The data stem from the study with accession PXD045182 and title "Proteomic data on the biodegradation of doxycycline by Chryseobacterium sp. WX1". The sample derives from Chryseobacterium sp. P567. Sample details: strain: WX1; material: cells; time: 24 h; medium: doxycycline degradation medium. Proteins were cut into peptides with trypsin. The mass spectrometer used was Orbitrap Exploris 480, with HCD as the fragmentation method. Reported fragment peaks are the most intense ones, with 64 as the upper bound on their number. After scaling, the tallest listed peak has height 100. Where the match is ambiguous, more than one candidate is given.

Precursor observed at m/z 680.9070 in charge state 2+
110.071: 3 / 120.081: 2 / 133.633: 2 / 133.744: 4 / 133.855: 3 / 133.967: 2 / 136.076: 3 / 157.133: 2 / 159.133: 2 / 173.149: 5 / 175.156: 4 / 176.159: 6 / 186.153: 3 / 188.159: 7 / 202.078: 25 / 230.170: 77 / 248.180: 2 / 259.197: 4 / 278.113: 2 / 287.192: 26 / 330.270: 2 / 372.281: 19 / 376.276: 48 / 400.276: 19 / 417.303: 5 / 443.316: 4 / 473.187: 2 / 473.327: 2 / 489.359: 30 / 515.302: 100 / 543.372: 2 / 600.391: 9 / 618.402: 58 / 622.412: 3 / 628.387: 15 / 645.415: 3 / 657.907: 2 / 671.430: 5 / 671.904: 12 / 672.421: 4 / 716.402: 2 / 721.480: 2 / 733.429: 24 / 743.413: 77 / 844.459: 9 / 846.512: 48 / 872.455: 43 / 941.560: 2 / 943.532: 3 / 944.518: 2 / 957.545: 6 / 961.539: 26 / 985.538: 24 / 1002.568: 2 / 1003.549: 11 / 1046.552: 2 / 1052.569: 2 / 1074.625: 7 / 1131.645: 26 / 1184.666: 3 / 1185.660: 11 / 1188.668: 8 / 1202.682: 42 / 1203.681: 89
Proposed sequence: [TMT6plex]-GIDIDELK[TMT6plex]
Confidence: near certain, 99%
Alternatives: none
Calculated monoisotopic mass: 1359.8015 Da; Mass error: -1.5 ppm; Share of listed intensity explained: 69%
Marked peaks:
whole tag: 230.17
a1: 259.20
b1: 287.19
a2: 372.28
y1: 376.28
b2: 400.28
internal-DIDE: 473.19
y2: 489.36
b3: 515.30
y3-H2O: 600.39
y3: 618.40
b4: 628.39
precursor-H2O++: 671.90
y4-NH3: 716.40
y4: 733.43
b5: 743.41
a6: 844.46
y5: 846.51
b6: 872.46
y6-H2O: 943.53
y6-NH3: 944.52
a7: 957.55
y6: 961.54
b7: 985.54
y7: 1074.63